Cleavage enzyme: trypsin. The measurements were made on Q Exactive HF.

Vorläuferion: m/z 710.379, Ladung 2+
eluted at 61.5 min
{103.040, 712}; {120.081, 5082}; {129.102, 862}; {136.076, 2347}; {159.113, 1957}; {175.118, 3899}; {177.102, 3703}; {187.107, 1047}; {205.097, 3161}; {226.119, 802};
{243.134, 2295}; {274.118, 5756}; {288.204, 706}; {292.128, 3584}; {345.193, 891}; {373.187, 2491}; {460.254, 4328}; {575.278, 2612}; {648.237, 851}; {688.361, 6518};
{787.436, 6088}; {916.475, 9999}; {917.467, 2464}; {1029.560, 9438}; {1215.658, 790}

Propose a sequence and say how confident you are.
  GFSVLEVLDAVDR 0.99

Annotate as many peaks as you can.
175.118 (y1), 460.254 (y4), 575.278 (y5), 688.361 (y6), 787.436 (y7), 916.475 (y8), 1029.560 (y9), 1215.658 (y11), 205.097 (b2), 292.128 (b3), 274.118 (b3-H2O), 373.187 (b4-H2O), 177.102 (a2), 159.113 (SV-CO internal), 187.107 (SV internal), 243.134 (LE internal), 120.081 (imm(F))

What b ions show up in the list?
b2 and b3.

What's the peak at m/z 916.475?
m/z: 916.475 | Ion: y8 | Description: the last 8 residues (EVLDAVDR), charge 1+